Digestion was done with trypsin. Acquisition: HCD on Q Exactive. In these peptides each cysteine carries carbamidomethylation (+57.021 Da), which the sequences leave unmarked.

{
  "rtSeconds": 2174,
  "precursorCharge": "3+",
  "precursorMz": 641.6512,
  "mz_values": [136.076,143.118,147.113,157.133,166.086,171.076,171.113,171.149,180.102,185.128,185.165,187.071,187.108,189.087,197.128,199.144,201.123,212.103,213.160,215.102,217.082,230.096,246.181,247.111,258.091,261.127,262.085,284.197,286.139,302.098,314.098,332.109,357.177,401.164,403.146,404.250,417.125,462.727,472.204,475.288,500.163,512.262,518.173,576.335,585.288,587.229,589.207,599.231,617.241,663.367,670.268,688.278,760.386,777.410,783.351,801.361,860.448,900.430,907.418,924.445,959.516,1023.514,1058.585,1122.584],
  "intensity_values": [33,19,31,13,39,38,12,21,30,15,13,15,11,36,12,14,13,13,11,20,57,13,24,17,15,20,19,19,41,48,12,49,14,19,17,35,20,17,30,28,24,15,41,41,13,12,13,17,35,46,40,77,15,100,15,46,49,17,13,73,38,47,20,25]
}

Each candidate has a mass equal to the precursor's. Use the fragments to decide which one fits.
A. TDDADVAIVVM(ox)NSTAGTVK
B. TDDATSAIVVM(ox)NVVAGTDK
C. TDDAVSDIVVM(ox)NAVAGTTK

Answer: A, TDDADVAIVVM(ox)NSTAGTVK. Count the b and y ions that match: 20 for A, 4 for B and 5 for C.

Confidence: confident, 99%
Fragment ions: {"143.118": "VA-CO internal", "147.113": "y1", "157.133": "AI-CO internal", "171.113": "VA internal", "171.149": "VV-CO internal", "185.128": "AI internal", "185.165": "IV-CO internal", "187.071": "DA internal", "187.108": "DV-CO internal", "189.087": "a2", "199.144": "VV internal", "201.123": "TV internal", "213.160": "IV internal", "215.102": "DV internal", "217.082": "b2", "246.181": "y2", "247.111": "VM(ox) internal", "262.085": "M(ox)N internal", "284.197": "VAI internal", "286.139": "ADV internal", "302.098": "DDA internal", "314.098": "b3-H2O", "332.109": "b3", "357.177": "ADVA internal", "401.164": "DADV internal", "403.146": "b4", "404.250": "y4", "417.125": "DDAD internal", "462.727": "y9^2+", "475.288": "y5", "500.163": "b5-H2O", "512.262": "y10^2+", "518.173": "b5", "576.335": "y6", "599.231": "b6-H2O", "617.241": "b6", "663.367": "y7", "670.268": "b7-H2O", "688.278": "b7", "760.386": "y8-NH3", "777.410": "y8", "783.351": "b8-H2O", "801.361": "b8", "860.448": "y9-CH4SO", "900.430": "b9", "907.418": "y9-NH3", "924.445": "y9", "959.516": "y10-CH4SO", "1023.514": "y10", "1058.585": "y11-CH4SO", "1122.584": "y11"}